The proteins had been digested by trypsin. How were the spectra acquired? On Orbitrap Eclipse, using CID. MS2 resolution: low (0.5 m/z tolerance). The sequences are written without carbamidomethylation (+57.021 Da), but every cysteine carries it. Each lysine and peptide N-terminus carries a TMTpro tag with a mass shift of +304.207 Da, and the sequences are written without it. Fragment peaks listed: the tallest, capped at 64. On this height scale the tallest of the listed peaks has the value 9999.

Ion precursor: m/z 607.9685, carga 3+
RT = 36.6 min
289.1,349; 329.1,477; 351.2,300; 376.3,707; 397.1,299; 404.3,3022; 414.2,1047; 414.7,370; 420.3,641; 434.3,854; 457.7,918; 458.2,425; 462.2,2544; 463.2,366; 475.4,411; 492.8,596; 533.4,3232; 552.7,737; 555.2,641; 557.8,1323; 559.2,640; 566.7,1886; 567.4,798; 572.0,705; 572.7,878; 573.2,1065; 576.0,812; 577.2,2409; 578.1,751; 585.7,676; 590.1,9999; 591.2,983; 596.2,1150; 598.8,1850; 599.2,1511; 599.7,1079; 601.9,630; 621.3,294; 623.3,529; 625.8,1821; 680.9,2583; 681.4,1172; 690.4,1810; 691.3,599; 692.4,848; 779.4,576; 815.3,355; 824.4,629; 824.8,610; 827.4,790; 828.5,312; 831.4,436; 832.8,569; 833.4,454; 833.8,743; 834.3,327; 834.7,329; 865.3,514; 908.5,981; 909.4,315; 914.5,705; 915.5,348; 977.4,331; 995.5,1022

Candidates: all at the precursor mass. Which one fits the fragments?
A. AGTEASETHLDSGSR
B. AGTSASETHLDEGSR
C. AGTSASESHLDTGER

C

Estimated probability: 99%
Peak labels: b1 = 376.3; y7^2+ = 414.2; y8^2+ = 457.7; y4 = 462.2; y4 iso1 = 463.2; b9-H2O^2+ = 557.8; b9^2+ = 566.7; y5 = 577.2; y5 iso1 = 578.1; b4 = 621.3; b11^2+ = 680.9; y6 = 690.4; y6 iso1 = 691.3; b5 = 692.4; b6 = 779.4; y7 = 827.4; y7 iso1 = 828.5; b7 = 908.5; b7 iso1 = 909.4; y8 = 914.5; y8 iso1 = 915.5; b8 = 995.5